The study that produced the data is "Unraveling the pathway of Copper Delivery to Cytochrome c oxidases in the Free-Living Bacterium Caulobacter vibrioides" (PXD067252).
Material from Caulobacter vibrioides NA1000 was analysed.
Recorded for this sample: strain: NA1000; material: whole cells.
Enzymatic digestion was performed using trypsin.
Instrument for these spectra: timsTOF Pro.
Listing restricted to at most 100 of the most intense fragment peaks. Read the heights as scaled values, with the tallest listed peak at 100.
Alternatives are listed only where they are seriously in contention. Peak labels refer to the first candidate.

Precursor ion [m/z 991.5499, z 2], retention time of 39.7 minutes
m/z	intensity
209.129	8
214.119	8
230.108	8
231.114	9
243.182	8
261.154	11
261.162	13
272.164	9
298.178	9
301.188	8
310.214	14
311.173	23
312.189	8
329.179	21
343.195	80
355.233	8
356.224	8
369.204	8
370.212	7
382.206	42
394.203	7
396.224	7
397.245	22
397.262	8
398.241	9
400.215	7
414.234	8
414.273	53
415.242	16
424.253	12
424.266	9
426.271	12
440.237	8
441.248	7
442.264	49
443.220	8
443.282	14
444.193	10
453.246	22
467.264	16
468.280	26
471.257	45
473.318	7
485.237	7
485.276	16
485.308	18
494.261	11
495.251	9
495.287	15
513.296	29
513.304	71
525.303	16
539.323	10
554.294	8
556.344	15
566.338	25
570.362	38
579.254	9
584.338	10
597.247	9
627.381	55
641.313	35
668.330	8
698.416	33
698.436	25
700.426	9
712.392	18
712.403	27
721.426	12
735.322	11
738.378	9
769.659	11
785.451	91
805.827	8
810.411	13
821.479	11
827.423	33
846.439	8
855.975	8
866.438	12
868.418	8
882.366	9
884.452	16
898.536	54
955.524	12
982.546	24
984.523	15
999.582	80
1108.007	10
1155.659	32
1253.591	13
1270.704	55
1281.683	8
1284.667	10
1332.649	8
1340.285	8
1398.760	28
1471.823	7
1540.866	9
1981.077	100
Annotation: 785.451 is y9; 999.582 is y11; 343.195 is b4; 513.304 is b6; 1270.704 is y14; 627.381 is y7; 898.536 is y10; 414.273 is a5; 442.264 is b5; 570.362 is y6; 698.416 is y8; 827.423 is b9; 1155.659 is y13; 1398.760 is y15; 712.403 is b8; 566.338 is b7-H2O; 982.546 is parent-H2O²⁺; 329.179 is internal-SAAV; 485.308 is a6; 884.452 is b10; 495.287 is b6-H2O; 556.344 is a7; 310.214 is internal-PLV; 810.411 is b9-NH3; 424.253 is b5-H2O; 866.438 is b10-H2O; 261.154 is y3; 584.338 is b7; 1284.667 is b14; 272.164 is b3; 855.975 is y19²⁺; 214.119 is internal-VGG
Ranking: {"LSAAVAAQDGVTLSAGPLVGGK": "very high"}
Modifications: none
Calculated mass: 1981.0844 Da
Mass error: +0.4 ppm
Bonds covered: 15 of 21
Protein: Bifunctional protein PutA (putA, A0A0H3C5Q1)
Species: Caulobacter vibrioides
Measured neutral mass: 1981.085 Da